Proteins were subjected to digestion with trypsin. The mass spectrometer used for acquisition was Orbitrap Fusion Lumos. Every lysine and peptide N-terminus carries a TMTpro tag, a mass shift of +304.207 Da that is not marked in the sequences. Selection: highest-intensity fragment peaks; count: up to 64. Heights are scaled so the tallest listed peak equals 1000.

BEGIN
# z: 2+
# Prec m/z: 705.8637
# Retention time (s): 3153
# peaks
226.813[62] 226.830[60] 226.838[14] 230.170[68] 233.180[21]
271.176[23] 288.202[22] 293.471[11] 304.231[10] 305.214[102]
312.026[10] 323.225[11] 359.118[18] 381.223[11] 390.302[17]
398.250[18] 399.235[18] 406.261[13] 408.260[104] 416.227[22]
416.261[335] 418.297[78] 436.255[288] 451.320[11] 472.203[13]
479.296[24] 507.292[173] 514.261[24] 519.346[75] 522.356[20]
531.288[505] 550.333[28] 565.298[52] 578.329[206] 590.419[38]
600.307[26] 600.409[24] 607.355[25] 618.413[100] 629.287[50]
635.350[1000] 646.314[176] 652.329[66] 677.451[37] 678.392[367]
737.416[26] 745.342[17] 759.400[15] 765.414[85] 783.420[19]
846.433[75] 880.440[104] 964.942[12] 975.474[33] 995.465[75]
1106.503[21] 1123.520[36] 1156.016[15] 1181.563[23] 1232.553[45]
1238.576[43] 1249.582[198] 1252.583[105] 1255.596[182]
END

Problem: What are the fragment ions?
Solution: 271.176 y2-NH3 | 288.202 y2 | 305.214 cleaved tag | 359.118 internal-N[+0.9840]DQ | 398.250 y3-H2O | 399.235 y3-NH3 | 408.260 a1 | 416.261 y3 | 436.255 b1 | 472.203 internal-IN[+0.9840]DQ | 514.261 y4-NH3 | 531.288 y4 | 565.298 b2 | 629.287 y5-NH3 | 646.314 y5 | 652.329 b3 | 737.416 a4 | 759.400 y6 | 765.414 b4 | 846.433 y7 | 880.440 b5 | 975.474 y8 | 995.465 b6 | 1106.503 b7-NH3 | 1123.520 b7

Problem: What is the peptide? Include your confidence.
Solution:
1) MESIN[+0.9840]DQIR (firm, 99%)

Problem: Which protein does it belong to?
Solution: Uncharacterized protein (Bd0161, Q6MRC7), residues 327 to 335.